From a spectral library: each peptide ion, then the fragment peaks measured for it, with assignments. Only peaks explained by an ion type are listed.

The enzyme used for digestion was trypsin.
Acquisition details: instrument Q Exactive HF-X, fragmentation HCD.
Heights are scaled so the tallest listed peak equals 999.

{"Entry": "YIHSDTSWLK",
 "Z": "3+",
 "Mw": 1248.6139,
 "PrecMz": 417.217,
 "mzs": [836.43, 533.32, 487.25, 446.28, 260.20, 249.16, 159.09, 147.12, 136.08, 130.09, 129.10, 110.07],
 "intensities": [59, 69, 72, 58, 111, 46, 118, 284, 423, 134, 999, 122],
 "ann": ["y7", "y4", "y8^2", "y3", "y2", "a2", "Imm-W", "y1", "Imm-Y", "y1-NH3", "y1-H2O", "Imm-H"]}
Match confidence: almost certain, 99%

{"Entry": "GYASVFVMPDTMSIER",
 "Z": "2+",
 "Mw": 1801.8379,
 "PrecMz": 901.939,
 "mzs": [1511.74, 1424.71, 1325.64, 1178.57, 1079.50, 948.46, 736.38, 706.37, 635.33, 625.31, 607.30, 478.24, 460.23, 450.24, 379.16, 361.15, 334.18, 316.17, 304.17, 292.13, 247.15, 221.10, 219.15, 193.10, 175.12, 136.08, 120.08],
 "intensities": [40, 72, 637, 414, 715, 999, 227, 64, 58, 48, 96, 55, 191, 77, 106, 286, 55, 60, 41, 182, 115, 250, 50, 147, 120, 143, 85],
 "ann": ["y13", "y12", "y11", "y10", "y9", "y8", "y6", "b7-H2O", "y5", "b6", "b6-H2O", "b5", "b5-H2O", "a5", "b4", "b4-H2O", "internal-SVF", "internal-SVF-H2O", "y2", "b3", "internal-VF", "b2", "internal-VF-CO", "a2", "y1", "Imm-Y", "Imm-F"]}
Match confidence: almost certain, 99%

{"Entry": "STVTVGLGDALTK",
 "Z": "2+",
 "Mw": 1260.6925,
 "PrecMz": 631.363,
 "mzs": [974.56, 873.52, 774.45, 717.43, 604.34, 470.26, 432.29, 389.21, 371.20, 270.15, 248.16, 189.09, 171.08, 147.11, 130.09, 129.10],
 "intensities": [491, 349, 999, 158, 357, 119, 127, 187, 487, 396, 133, 249, 121, 238, 118, 283],
 "ann": ["y10", "y9", "y8", "y7", "y6", "b5-H2O", "y4", "b4", "b4-H2O", "b3-H2O", "y2", "b2", "b2-H2O", "y1", "y1-NH3", "y1-H2O"]}
Match confidence: almost certain, 99%